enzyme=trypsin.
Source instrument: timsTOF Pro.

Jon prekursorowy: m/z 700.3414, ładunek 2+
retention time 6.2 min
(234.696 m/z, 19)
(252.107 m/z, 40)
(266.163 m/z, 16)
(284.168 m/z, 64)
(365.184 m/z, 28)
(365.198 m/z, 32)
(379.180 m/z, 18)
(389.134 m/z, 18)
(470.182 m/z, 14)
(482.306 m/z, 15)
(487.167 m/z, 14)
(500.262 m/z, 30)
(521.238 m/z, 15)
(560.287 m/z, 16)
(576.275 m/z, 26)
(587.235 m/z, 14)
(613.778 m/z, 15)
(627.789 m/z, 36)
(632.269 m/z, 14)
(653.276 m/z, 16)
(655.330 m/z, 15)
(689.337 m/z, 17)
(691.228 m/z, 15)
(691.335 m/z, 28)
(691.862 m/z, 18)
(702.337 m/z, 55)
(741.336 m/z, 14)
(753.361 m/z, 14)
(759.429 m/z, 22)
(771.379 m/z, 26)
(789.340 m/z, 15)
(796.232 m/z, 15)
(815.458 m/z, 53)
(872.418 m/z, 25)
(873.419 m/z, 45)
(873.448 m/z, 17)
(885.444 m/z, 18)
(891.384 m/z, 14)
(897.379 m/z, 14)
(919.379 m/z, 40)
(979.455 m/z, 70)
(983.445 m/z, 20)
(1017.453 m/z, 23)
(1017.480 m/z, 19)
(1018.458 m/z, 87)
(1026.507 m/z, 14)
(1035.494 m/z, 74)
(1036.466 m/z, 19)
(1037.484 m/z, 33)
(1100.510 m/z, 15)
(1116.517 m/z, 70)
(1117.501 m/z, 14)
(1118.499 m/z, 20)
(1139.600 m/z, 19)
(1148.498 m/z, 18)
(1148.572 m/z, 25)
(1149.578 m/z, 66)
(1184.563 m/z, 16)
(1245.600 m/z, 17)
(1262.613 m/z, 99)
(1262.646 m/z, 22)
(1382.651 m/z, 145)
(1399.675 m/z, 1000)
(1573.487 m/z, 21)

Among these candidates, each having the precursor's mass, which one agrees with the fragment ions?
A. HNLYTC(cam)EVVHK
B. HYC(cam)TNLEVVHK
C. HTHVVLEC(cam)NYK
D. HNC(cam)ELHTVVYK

Pick A, HNLYTC(cam)EVVHK. Tally of matched b and y ions: 12 for A, 6 for B, 1 for C and 3 for D.

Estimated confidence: near certain, 99%
Ions assigned:
- 252.107: b2
- 284.168: y2
- 365.198: b3
- 482.306: y4
- 691.335: precursor-H2O++
- 753.361: y6-H2O
- 771.379: y6
- 789.340: b6
- 872.418: y7
- 1017.453: b8
- 1017.480: y8-H2O
- 1018.458: y8-NH3
- 1035.494: y8
- 1116.517: b9
- 1148.572: y9
- 1245.600: y10-NH3
- 1262.613: y10
- 1399.675: precursor